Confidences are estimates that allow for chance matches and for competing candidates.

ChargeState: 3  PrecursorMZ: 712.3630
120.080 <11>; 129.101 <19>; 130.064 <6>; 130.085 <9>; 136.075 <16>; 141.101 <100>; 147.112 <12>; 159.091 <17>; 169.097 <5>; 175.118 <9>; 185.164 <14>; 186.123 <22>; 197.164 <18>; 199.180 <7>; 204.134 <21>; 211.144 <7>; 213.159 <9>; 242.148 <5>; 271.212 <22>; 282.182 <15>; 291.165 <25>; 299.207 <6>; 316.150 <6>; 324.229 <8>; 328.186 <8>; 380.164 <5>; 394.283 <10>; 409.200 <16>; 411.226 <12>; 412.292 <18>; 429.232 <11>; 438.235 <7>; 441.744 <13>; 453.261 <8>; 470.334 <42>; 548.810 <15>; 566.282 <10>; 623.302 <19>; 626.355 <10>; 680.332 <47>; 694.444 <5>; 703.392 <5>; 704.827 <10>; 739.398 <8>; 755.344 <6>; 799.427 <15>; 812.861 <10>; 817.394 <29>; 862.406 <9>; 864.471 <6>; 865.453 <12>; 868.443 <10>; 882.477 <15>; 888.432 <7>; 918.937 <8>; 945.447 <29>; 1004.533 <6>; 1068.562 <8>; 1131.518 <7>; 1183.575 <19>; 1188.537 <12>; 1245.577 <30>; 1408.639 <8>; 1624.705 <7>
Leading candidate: (cam)-KIIVDTYGGWGAHGGGAFSGK (confidence 45%); alternatively K(cam)IIVDTYGGWGAHGGGAFSGK (confidence 45%)
Interpreted peaks for the first candidate:
141.101,b2-H2O 2+
680.332,y8
1245.577,y14
817.394,y9
945.447,y11
291.165,y3
271.212,a2
186.123,b1
204.134,y2
129.101,y1-H2O
412.292,b3
159.091,imm(W)
136.075,imm(Y)
409.200,y9 2+
282.182,b2-NH3
185.164,int. IV-CO
147.112,y1
1188.537,y13
429.232,int. IVDT
120.080,imm(F)
394.283,b3-H2O
704.827,y15 2+
566.282,y6
812.861,y17 2+
213.159,int. IV
130.085,y1-NH3
862.406,y18 2+
918.937,y19 2+
1408.639,y15
328.186,int. IVD
1624.705,y17
888.432,y10
1131.518,y12
438.235,y4
755.344,y16 2+
1004.533,b9
316.150,int. VDT
299.207,b2

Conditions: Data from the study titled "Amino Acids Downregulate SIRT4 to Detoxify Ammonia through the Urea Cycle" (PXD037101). Biological source: Mus musculus. Conditions of this sample: material: liver; extract: carbamyl-lysine peptide immunoenrichment. Protease: trypsin. The fragmentation method was HCD, and the measurements were made on Orbitrap Fusion Lumos.